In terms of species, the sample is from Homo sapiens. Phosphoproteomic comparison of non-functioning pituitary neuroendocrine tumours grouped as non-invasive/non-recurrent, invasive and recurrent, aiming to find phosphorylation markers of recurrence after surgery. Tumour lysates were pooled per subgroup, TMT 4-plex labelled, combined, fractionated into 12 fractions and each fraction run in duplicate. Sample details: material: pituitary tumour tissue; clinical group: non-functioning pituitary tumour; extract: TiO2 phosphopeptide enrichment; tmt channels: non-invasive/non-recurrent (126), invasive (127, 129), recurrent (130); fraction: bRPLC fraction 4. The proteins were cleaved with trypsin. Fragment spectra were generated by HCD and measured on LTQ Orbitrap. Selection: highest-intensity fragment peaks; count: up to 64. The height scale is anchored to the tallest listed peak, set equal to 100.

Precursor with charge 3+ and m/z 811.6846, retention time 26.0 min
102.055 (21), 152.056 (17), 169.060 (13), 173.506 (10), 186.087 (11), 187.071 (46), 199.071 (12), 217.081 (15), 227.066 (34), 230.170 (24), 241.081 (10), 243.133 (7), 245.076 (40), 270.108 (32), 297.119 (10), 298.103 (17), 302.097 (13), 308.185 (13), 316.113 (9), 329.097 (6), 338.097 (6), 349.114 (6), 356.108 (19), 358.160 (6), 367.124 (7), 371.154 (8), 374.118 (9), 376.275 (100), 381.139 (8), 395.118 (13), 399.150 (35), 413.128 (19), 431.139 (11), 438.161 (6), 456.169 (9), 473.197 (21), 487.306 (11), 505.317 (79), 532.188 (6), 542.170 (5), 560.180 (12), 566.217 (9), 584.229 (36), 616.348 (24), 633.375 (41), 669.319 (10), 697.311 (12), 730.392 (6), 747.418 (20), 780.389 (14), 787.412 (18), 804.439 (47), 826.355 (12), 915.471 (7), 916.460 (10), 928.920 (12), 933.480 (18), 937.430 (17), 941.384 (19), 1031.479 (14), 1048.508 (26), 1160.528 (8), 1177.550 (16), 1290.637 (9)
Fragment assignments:
a1: 102.055
int. EG-H2O: 169.060
int. GQ: 186.087
int. EG: 187.071
a2: 217.081
b2-H2O: 227.066
cleaved tag: 230.170
int. LE: 243.133
b2: 245.076
int. PGD: 270.108
int. EGE-H2O: 298.103
int. DEG: 302.097
y3-H2O++: 308.185
int. EGE: 316.113
b3-H2O: 356.108
int. LED: 358.160
b3: 374.118
y1: 376.275
int. EPGD: 399.150
b4-H2O: 413.128
b4: 431.139
int. PGDEG: 456.169
y2-H2O: 487.306
y2: 505.317
a5: 532.188
b5-H2O: 542.170
b5: 560.180
int. PGDEGQ: 584.229
y3-NH3: 616.348
y3: 633.375
y4-NH3: 730.392
y4: 747.418
y5-NH3: 787.412
y5: 804.439
y6-H2O: 915.471
y6-NH3: 916.460
y15-NH3++: 928.920
y6: 933.480
y15++: 937.430
y7-NH3: 1031.479
y7: 1048.508
y8-NH3: 1160.528
y8: 1177.550
y9: 1290.637
Peptide call: EDEGEPGDEGQLEDEGNQEK(+229.16) [99%]
PTMs: a TMT 6/10/11-plex tag on K20
Formula: C94[13C]4H150N25[15N]O46
Precursor mass error: +0.7 ppm
Bond coverage: 13 of 19
Observed mass: 2432.032 Da
Order not fixed by the main ion series: E1-D2, P6-Q11